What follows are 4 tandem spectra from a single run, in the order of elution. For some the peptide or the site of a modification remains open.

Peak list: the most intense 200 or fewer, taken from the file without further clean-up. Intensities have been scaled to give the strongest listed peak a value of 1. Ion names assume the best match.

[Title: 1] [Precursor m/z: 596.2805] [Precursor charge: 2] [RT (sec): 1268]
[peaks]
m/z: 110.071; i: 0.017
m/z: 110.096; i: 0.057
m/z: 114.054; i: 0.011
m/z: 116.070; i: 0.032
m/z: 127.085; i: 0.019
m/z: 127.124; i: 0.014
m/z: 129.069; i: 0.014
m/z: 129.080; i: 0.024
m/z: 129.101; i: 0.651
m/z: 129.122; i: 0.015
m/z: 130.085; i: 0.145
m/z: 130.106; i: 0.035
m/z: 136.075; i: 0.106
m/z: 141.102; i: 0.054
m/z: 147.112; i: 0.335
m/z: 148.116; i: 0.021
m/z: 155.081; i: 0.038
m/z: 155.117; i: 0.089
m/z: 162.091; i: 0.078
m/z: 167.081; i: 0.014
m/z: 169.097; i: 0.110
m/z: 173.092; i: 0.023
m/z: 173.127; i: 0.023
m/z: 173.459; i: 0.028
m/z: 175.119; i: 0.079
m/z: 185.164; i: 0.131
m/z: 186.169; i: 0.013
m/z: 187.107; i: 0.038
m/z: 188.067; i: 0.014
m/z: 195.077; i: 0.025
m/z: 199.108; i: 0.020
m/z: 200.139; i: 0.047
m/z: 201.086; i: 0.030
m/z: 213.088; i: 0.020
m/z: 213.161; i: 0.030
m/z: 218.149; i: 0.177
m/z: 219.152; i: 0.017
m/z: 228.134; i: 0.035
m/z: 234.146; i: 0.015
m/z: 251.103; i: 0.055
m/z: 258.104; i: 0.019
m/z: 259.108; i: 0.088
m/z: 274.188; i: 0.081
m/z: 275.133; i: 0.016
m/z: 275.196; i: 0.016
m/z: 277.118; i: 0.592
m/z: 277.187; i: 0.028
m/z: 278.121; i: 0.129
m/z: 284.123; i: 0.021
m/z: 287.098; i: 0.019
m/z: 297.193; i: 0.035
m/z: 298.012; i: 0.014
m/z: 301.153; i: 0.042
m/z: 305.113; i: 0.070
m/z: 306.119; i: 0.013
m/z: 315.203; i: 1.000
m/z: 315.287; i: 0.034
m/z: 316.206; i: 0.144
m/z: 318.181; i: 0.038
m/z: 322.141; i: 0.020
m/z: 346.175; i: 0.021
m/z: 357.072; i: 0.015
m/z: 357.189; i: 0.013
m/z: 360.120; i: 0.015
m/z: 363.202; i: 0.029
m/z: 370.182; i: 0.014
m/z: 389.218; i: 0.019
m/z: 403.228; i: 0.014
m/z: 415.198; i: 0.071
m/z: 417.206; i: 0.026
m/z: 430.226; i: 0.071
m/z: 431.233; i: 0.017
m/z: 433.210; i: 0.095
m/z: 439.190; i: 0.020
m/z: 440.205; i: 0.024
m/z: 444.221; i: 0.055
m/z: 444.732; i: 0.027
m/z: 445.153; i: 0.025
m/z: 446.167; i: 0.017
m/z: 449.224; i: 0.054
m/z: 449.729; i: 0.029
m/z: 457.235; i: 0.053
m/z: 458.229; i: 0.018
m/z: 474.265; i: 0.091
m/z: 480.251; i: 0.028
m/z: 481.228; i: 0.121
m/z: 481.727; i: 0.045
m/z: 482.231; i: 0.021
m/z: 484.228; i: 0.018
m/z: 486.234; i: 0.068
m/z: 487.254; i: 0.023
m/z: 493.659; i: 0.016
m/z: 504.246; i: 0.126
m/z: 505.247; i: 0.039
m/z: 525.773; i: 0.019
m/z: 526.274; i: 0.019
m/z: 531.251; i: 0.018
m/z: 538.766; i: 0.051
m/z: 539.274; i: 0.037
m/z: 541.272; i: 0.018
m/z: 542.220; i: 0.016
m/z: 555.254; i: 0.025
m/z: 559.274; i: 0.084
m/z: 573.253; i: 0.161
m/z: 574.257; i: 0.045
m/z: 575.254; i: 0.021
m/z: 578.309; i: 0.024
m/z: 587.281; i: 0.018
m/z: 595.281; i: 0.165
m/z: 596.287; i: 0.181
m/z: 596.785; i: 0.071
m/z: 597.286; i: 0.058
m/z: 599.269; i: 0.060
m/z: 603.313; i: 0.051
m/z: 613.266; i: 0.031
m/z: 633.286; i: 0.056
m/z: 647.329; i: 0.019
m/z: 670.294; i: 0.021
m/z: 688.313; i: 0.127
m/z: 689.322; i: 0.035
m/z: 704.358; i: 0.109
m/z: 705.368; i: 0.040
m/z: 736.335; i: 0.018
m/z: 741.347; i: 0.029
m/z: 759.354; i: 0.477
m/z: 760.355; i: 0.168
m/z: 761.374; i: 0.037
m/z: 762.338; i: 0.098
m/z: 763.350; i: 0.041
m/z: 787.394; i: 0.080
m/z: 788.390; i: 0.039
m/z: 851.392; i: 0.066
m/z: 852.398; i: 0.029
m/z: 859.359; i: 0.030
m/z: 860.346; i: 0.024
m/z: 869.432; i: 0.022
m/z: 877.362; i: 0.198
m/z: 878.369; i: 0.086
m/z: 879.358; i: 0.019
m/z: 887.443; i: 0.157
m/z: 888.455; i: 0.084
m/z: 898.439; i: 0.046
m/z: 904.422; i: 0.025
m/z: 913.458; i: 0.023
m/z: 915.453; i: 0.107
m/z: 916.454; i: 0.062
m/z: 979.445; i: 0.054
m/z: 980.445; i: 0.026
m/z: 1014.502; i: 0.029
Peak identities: a1 at 114.054, y1-H2O at 129.101, y1-NH3 at 130.085, y1-H2O isotope at 130.106, immonium Y at 136.075, int. PA-CO at 141.102, y1 at 147.112, y1 isotope at 148.116, int. PA at 169.097, int. AE-CO at 173.092, y2-H2O at 200.139, int. AE at 201.086, int. DP at 213.088, y2 at 218.149, y2 isotope at 219.152, a2 at 277.118, a2 isotope at 278.121, int. DPA at 284.123, b2-H2O at 287.098, y3-H2O at 297.193, b2 at 305.113, b2 isotope at 306.119, y3 at 315.203, y3 isotope at 316.206, int. YKA at 363.202, b3-H2O at 415.198, y4 at 430.226, y4 isotope at 431.233, b3 at 433.210, b7^2 at 439.190, y8^2 at 444.221, int. AEED at 445.153, b4-H2O at 486.234, b4 at 504.246, b4 isotope at 505.247, y5-H2O at 541.272, y5 at 559.274, precursor-H2O^2 at 587.281, b5 at 633.286, y6-H2O at 670.294, y6 at 688.313, y6 isotope at 689.322, y7-H2O at 741.347, y7 at 759.354, y7 isotope at 760.355, b6 at 762.338, b7-H2O at 859.359, b7-NH3 at 860.346, y8-H2O at 869.432, b7 at 877.362, b7 isotope at 878.369, y8 at 887.443, y8 isotope at 888.455
Sequences that fit:
* [Delta:H(2)C(2)]-DYKAEEDPAK (low)

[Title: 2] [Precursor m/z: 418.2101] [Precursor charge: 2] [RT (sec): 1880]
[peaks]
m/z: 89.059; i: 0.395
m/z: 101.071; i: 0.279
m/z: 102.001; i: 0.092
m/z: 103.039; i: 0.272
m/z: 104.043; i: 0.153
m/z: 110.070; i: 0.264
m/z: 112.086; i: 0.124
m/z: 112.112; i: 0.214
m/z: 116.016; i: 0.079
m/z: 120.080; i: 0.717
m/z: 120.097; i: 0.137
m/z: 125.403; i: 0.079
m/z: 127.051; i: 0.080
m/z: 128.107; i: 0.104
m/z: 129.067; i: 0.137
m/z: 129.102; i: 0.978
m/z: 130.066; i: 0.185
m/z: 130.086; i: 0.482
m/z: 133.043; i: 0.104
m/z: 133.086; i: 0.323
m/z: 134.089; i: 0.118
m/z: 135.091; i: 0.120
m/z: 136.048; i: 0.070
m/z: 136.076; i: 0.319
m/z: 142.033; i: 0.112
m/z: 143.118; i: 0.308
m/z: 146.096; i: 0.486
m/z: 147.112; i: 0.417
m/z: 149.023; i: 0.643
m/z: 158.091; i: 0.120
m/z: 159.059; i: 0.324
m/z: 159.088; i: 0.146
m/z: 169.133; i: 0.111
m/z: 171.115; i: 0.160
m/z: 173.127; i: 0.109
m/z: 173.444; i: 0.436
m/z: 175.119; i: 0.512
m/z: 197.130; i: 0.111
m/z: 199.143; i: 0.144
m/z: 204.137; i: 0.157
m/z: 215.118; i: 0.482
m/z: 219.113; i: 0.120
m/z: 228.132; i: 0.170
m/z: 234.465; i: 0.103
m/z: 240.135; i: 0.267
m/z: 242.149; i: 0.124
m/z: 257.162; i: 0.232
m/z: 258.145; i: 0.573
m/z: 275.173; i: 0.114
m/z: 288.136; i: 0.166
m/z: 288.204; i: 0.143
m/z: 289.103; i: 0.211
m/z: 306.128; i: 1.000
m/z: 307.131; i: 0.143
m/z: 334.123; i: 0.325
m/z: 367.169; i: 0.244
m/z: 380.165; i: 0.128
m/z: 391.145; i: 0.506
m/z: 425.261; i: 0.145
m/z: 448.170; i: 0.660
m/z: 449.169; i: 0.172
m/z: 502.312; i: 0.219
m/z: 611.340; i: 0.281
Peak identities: immonium Q at 101.071, immonium F at 120.080, y1-H2O at 129.102, y1-NH3 at 130.086, immonium C(cam) at 133.043, y1 at 147.112, a1 at 159.059, y2-H2O at 257.162, y2-NH3 at 258.145, y2 at 275.173, a2 at 306.128, a2 isotope at 307.131, b2 at 334.123, b3 at 391.145, b4 at 448.170, b4 isotope at 449.169
Sequences that fit:
* [Delta:H(2)C(2)]-C[Carbamidomethyl]FGGLQK (fairly high)
Error: -0.2 ppm | Explained intensity: 42% | Cleavages seen: 5 of 6 | Taxon: Mus musculus | Residues whose order the peaks leave open: C1-F2

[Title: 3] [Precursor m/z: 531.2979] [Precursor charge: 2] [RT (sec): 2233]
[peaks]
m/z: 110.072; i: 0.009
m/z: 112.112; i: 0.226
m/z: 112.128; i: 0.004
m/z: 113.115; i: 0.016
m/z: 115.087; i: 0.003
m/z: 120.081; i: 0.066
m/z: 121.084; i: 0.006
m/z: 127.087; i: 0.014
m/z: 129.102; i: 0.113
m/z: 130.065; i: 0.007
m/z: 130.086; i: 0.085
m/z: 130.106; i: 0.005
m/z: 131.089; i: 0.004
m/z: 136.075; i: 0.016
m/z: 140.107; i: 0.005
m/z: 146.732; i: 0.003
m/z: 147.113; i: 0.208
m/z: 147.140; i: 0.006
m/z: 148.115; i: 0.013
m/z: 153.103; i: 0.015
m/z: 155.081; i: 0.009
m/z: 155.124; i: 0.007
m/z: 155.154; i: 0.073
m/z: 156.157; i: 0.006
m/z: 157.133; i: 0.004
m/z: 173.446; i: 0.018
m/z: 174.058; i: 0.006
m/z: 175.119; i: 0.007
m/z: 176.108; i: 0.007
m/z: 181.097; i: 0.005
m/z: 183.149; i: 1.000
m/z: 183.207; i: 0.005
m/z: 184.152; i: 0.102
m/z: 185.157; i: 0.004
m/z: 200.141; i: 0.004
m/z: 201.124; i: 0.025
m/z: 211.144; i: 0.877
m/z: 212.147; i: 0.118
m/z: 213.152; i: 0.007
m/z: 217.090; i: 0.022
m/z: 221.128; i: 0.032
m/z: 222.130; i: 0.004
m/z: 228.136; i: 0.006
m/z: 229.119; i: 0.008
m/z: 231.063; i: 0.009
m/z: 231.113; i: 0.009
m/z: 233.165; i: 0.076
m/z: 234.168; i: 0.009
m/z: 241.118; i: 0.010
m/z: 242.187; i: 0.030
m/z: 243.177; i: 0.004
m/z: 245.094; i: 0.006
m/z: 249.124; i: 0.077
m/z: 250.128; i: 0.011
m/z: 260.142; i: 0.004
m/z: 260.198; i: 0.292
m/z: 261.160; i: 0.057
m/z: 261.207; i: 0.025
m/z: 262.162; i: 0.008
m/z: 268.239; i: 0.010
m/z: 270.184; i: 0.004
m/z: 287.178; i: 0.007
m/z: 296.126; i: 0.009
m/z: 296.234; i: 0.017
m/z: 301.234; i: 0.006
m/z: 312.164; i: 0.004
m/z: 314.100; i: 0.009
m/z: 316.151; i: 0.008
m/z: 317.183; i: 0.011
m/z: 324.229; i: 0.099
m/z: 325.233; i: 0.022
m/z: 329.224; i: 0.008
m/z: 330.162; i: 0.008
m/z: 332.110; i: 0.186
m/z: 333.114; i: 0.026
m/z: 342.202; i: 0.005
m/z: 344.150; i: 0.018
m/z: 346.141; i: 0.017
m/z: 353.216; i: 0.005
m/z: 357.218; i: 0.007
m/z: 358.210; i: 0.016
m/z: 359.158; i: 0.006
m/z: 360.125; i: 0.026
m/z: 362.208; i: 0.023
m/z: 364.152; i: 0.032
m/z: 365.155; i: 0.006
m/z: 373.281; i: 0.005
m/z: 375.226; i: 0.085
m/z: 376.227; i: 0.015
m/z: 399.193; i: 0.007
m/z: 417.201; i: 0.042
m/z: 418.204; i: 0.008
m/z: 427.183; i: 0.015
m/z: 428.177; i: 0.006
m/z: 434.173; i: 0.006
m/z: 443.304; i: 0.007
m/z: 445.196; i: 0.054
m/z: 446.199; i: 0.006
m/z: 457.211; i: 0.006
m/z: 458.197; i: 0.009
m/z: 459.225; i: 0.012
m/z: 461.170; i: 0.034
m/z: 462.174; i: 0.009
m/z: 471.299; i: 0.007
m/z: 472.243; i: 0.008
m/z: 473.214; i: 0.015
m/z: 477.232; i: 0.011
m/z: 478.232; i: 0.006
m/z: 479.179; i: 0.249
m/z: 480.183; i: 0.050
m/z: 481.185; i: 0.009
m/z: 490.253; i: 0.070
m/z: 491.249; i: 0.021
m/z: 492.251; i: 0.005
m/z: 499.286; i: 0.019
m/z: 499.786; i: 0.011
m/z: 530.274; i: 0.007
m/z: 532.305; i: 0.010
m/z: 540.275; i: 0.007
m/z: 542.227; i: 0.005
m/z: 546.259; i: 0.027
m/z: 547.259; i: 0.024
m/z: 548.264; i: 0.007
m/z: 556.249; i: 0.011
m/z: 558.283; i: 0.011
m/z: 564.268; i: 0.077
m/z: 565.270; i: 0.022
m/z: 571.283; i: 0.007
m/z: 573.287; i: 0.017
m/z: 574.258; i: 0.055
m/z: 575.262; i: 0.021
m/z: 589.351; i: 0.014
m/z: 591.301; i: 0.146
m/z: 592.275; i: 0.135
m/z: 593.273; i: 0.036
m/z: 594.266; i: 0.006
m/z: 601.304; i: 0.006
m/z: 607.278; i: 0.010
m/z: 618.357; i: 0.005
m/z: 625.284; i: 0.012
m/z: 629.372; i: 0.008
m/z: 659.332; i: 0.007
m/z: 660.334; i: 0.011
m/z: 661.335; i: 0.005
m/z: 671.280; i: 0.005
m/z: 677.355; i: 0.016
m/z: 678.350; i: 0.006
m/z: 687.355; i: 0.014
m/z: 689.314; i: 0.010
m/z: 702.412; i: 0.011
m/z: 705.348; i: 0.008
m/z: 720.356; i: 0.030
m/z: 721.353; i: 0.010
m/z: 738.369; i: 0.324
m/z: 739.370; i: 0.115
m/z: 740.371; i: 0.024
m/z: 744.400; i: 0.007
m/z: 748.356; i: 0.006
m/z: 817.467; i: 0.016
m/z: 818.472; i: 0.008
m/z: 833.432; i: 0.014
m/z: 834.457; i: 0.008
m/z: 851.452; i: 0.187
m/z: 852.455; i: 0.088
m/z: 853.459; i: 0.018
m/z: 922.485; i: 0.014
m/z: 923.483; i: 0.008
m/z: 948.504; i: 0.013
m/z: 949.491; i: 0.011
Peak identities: a1 at 112.112, a1 isotope at 113.115, immonium F at 120.081, immonium F isotope at 121.084, y1-H2O at 129.102, y1-NH3 at 130.086, y1-H2O isotope at 130.106, y1-NH3 isotope at 131.089, b1 at 140.107, y1 at 147.113, y1 isotope at 148.115, a2 at 183.149, a2 isotope at 184.152, a2 2nd isotope at 185.157, int. DI-CO at 201.124, b2 at 211.144, b2 isotope at 212.147, b2 2nd isotope at 213.152, int. FT-CO at 221.128, int. FT-CO isotope at 222.130, int. DI at 229.119, int. DD at 231.063, int. FT-H2O at 231.113, int. IF-CO at 233.165, int. IF-CO isotope at 234.168, y2-H2O at 242.187, int. FT at 249.124, int. FT isotope at 250.128, y2 at 260.198, int. IF at 261.160, int. IF isotope at 262.162, a3 at 296.234, int. TDD-H2O at 314.100, b3 at 324.229, b3 isotope at 325.233, int. TDD at 332.110, int. TDD isotope at 333.114, int. FTD-H2O at 346.141, y3-H2O at 357.218, int. IFT at 362.208, int. FTD at 364.152, int. FTD isotope at 365.155, y3 at 375.226, y3 isotope at 376.227, a4 at 443.304, int. TDDI at 445.196, int. TDDI isotope at 446.199, b4 at 471.299, y4-H2O at 472.243, int. FTDD at 479.179, int. FTDD isotope at 480.183, int. FTDD 2nd isotope at 481.185, y4 at 490.253, y5-H2O at 573.287, y5 at 591.301, y6-H2O at 720.356, y6-H2O isotope at 721.353, y6 at 738.369, y6 isotope at 739.370, y6 2nd isotope at 740.371, y7-H2O at 833.432, y7 at 851.452, y7 isotope at 852.455, y7 2nd isotope at 853.459, y8 at 922.485, y8 isotope at 923.483
Sequences that fit:
* [Delta:H(2)C(2)]-LAIFTDDIK (medium)

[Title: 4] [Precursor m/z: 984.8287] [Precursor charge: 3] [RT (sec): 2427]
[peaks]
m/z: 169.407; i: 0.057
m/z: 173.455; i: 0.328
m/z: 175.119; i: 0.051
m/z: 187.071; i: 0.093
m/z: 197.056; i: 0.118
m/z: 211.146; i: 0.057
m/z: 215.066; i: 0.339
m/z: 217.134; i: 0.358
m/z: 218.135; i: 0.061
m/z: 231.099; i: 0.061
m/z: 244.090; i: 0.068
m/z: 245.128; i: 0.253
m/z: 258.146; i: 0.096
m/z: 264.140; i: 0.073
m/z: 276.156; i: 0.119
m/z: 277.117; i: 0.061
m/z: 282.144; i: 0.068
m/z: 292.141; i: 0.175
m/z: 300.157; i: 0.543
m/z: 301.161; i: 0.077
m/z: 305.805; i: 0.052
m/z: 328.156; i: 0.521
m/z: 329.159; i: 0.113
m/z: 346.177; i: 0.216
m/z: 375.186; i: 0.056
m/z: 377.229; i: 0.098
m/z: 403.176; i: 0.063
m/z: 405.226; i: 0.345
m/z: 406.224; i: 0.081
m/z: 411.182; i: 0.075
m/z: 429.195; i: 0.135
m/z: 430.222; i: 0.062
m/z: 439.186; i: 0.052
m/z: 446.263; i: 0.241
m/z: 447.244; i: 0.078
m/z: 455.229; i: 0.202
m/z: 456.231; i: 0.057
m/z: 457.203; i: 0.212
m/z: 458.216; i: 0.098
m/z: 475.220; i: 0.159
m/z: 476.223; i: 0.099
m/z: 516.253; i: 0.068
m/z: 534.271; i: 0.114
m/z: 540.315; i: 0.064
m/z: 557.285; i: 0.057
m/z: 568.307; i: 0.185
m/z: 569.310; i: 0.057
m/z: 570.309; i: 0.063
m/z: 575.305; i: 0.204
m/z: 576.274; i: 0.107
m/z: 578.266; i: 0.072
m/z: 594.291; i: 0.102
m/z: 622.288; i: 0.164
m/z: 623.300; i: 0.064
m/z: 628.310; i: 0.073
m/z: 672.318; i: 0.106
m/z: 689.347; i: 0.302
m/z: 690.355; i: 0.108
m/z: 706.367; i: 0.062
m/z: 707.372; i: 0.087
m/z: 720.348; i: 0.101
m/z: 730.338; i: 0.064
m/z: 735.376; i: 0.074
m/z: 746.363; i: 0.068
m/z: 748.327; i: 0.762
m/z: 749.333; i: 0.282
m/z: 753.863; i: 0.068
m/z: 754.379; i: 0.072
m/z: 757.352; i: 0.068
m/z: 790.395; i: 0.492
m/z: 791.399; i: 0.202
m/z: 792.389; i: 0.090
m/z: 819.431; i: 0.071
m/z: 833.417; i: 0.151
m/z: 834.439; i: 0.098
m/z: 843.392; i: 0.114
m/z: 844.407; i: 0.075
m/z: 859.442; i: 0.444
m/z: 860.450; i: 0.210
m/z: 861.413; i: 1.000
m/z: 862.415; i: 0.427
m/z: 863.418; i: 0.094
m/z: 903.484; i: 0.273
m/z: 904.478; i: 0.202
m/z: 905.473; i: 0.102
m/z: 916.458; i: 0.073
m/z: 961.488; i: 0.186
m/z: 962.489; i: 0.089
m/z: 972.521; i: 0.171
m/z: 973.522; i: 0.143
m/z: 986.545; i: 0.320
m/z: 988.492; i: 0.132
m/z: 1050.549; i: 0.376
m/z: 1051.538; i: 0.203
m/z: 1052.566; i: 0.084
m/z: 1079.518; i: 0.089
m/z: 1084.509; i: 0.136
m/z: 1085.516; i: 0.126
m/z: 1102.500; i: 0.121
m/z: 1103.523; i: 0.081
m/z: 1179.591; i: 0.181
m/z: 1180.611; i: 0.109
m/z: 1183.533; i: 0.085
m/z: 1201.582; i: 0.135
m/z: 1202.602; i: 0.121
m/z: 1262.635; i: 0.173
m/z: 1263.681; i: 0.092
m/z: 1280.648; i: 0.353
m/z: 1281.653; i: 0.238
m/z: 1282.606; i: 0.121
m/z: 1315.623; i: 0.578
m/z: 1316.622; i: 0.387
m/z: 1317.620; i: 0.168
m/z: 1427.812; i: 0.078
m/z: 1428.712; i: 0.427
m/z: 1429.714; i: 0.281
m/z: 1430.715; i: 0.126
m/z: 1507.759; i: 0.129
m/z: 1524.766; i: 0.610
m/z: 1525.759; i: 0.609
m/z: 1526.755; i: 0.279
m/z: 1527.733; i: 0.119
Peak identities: a2 at 187.071, b2-H2O at 197.056, int. IP at 211.146, b2 at 215.066, int. PF-CO at 217.134, int. TE at 231.099, int. PF at 245.128, y2-H2O at 258.146, y2 at 276.156, int. EF at 277.117, int. PGH at 292.141, a3 at 300.157, a3 isotope at 301.161, b3 at 328.156, b3 isotope at 329.159, int. PFT at 346.177, int. PGHI at 405.226, b4-H2O at 439.186, y4 at 446.263, int. PGSVN at 455.229, int. PGSVN isotope at 456.231, int. PFTE at 475.220, int. PFTE isotope at 476.223, y5-H2O at 557.285, int. PGSVNI at 568.307, int. PGSVNI isotope at 569.310, y5 at 575.305, int. PFTEF at 622.288, y6-NH3 at 672.318, y6 at 689.347, y6 isotope at 690.355, int. PFTEFL at 735.376, b7 at 748.327, b7 isotope at 749.333, b15-H2O^2 at 754.379, y7 at 790.395, y7 isotope at 791.399, y14^2 at 819.431, a8 at 833.417, b8-H2O at 843.392, b8 at 861.413, b8 isotope at 862.415, b8 2nd isotope at 863.418, y8 at 903.484, y9 at 1050.549, b11-H2O at 1084.509, b11-H2O isotope at 1085.516, y10 at 1179.591, b12 at 1201.582, y11-H2O at 1262.635, y11 at 1280.648, y11 isotope at 1281.653, b24^2 at 1282.606, b13 at 1315.623, b13 isotope at 1316.622, b13 2nd isotope at 1317.620, b14 at 1428.712, b14 isotope at 1429.714, b14 2nd isotope at 1430.715, b15-H2O at 1507.759, y13 at 1524.766, y13 isotope at 1525.759, y13 2nd isotope at 1526.755
Sequences that fit:
* [Acetyl]-DGIEPGHIPGSVNIPFTEFLTNEGLEK (medium)

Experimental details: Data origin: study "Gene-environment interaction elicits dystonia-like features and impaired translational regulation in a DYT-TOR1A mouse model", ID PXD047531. Organism of origin: Mus musculus. The study tests whether a peripheral nerve crush injury triggers dystonia-like movement in mice carrying the DYT-TOR1A knock-in mutation, compared with wild-type mice. Cortex, striatum and cerebellum from injured and naive animals were profiled by proteomics as part of a multi-omic analysis. Tissue lysed in RIPA buffer, acetone precipitated, reduced and alkylated, separated by SDS-PAGE, each lane cut into 15 slices and digested in-gel with trypsin; nanoLC-MS/MS on Orbitrap Fusion, 30 min C18 gradient, HCD, data-dependent label-free acquisition. Conditions of this sample: material: cerebral cortex; treatment: naive (no nerve injury); fraction: 5. For digestion, trypsin was used. The fragmentation method was HCD, and the measurements were made on Orbitrap Fusion.